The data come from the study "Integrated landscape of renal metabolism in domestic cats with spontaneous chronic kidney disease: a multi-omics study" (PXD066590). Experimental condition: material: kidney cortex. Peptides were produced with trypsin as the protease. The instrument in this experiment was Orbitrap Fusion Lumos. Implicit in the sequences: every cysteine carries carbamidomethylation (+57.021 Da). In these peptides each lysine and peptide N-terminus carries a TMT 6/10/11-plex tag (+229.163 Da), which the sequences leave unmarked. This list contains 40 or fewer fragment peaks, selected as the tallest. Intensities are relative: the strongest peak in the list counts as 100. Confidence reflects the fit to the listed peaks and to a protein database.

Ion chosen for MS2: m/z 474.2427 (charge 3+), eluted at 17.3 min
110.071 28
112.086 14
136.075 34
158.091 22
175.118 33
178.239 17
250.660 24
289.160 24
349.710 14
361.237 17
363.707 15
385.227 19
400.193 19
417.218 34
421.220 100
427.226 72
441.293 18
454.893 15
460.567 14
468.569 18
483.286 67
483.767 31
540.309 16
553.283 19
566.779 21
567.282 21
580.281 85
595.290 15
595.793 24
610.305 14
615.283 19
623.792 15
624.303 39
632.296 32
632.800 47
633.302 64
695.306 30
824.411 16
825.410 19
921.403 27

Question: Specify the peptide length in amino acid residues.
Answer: 10 residues.

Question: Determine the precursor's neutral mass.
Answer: Neutral mass: 1419.706 Da; formula: (m/z − 1.00728) × 3.

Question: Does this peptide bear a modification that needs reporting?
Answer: No modifications to list.

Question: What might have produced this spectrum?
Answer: NRPEDYQGGR - very strong, 99%

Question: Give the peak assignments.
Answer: 421.22 b5 2+, 580.28 y5, 483.29 b2-NH3, 136.08 immonium Y, 417.22 y4, 175.12 y1, 695.31 y6, 921.40 y8, 289.16 y3, 250.66 b2 2+, 158.09 y1-NH3, 567.28 b7 2+ 13C, 566.78 b7 2+, 615.28 b9-NH3 2+, 400.19 y4-NH3, 468.57 p-NH3 3+, 824.41 b5-NH3, 595.29 b8 2+, 363.71 b4 2+, 112.09 immonium R-NH3